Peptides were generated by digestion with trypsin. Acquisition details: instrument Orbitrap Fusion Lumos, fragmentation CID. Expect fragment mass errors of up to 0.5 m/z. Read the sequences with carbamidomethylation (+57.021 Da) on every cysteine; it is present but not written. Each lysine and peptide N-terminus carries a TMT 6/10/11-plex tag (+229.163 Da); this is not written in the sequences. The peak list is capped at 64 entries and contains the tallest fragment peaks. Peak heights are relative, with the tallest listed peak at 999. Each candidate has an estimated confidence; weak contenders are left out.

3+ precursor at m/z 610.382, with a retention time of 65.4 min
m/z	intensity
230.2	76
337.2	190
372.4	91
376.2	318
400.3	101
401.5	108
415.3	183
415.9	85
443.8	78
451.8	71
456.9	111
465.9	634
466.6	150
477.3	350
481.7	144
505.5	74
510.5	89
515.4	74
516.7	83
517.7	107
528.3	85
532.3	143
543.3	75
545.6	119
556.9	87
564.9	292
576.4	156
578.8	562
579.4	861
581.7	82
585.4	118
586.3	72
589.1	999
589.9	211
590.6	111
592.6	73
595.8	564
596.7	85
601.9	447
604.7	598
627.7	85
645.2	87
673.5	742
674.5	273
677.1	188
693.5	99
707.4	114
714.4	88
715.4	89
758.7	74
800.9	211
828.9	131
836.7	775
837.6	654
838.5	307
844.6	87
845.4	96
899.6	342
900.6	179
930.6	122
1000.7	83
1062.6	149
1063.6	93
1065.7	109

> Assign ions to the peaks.
y1: 376.2
y2: 477.3
y3: 576.4
y4: 673.5
y4++: 337.2
y6: 899.6
y7: 1000.7
b3++: 415.3
b4: 930.6
b4++: 465.9
b6++: 578.8
b7++: 627.7
b8++: 677.1
y2-H2O++: 230.2
b5-H2O++: 505.5
precursor-H2O+++: 604.7
y4 isotope: 674.5
y6 isotope: 900.6

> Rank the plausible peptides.
LKETPEPVTK
ID confidence: 0.99

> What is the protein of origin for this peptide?
Uncharacterized protein C3orf38 (C3orf38, Q5JPI3), residues 107 to 116.

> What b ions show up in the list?
b3, b4, b6, b7 and b8.